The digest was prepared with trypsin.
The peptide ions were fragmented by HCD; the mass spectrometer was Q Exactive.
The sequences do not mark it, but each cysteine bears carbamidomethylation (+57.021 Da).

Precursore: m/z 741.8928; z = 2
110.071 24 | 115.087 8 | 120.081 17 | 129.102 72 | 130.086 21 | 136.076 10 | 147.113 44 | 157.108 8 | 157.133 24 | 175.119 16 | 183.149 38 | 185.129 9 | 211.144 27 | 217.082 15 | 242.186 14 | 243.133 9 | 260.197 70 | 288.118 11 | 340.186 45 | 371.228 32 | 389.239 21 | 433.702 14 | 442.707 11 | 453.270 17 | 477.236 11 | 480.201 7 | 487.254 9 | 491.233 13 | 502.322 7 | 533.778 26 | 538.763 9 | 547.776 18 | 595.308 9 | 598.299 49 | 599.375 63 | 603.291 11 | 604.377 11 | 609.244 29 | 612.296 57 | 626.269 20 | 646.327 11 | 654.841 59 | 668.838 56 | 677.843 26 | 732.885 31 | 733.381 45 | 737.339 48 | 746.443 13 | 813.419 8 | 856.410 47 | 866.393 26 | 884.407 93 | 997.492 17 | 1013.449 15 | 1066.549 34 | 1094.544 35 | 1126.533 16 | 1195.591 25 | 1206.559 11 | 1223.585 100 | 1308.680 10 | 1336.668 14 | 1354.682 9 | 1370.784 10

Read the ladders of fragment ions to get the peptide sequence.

The precursor sits at m/z 741.8928 with charge 2+, so the neutral mass is 1481.771 Da.

Reading from the C-terminal end, the y series starts at water plus a proton (19.018):
y1 147.113: +128.095 = K
y2 260.197: +113.084 = L/I
y3 389.239: +129.042 = E
y4 502.322: +113.083 = L/I
y5 599.375: +97.053 = P
y6 746.443: +147.068 = F
Difference between MH+ and the last y ion: 736.34 = an unassigned stretch

From the N-terminus, the b series, with one proton (1.007) as its origin:
b? 480.201: +479.194 = an unassigned stretch
b? 609.244: +129.043 = E
b? 737.339: +128.095 = K
b? 884.407: +147.068 = F
b? 1094.544: +210.137 = possibly L/I + P (order not shown)
b? 1223.585: +129.041 = E
b? 1336.668: +113.083 = L/I
From the final b ion to the full peptide (MH+, water subtracted): 128.10 = K

Combined: <479.194>EKFPLELK. These steps give only the mass of each gap. Leu and Ile weigh the same, so both are written L.

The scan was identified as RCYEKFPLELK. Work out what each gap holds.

Gap 479.194 -> RC(+57.02)Y (479.195)
The peptide's calculated mass is 1481.770 Da.

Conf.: 99%
Labelled peaks: 1223.585 b9, 884.407 b6, 129.102 y1-H2O, 260.197 y2, 599.375 y5, 654.841 y10-H2O^2, 612.296 b9^2, 668.838 b10^2, 737.339 b5, 856.410 a6, 340.186 int(PLE), 733.381 precursor-NH3^2, 147.113 y1, 183.149 int(PL-CO), 1094.544 b8, 1066.549 a8, 371.228 y3-H2O, 732.885 precursor-H2O^2, 609.244 b4, 211.144 int(PL), 866.393 b6-H2O, 1195.591 a9, 389.239 y3, 130.086 y1-NH3, 547.776 b8^2, 120.081 immonium F, 453.270 int(PLEL), 1336.668 b10, 433.702 b6-H2O^2, 242.186 y2-H2O, 491.233 b7^2, 746.443 y6, 603.291 b9-H2O^2, 1206.559 b9-NH3, 442.707 b6^2, 1308.680 a10, 136.076 immonium Y, 243.133 int(LE), 487.254 int(FPLE), 480.201 b3, 502.322 y4